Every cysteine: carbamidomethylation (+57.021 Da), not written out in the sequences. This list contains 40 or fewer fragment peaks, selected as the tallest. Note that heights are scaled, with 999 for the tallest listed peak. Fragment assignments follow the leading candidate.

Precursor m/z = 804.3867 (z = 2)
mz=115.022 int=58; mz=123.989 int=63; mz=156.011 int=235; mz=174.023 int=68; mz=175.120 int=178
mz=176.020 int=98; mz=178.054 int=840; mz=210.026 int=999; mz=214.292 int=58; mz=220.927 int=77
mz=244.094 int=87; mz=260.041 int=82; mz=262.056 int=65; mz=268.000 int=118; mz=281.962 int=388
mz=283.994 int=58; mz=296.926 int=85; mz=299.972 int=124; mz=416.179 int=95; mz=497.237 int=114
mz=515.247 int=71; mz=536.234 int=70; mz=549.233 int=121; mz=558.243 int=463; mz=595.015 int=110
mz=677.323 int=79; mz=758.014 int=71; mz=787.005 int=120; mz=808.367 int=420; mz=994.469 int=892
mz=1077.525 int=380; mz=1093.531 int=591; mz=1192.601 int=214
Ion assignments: y9 at 994.469, y10 at 1093.531, y7 at 808.367, y11 at 1192.601, y1 at 175.120, b6-H2O at 497.237, b5 at 416.179, internal-GGE at 244.094, y6 at 677.323, b6 at 515.247
Top hit: ATGGEVVSVMSTNAER
Certainty: 90%
Modified residues: none
Calculated mass: 1606.7621 Da
Mass error: -2.0 ppm
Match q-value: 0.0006
Order taken from the database: A1-E5, S8-V9, S11-E15

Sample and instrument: Enzymatic digestion was performed using trypsin. Recorded on Q Exactive.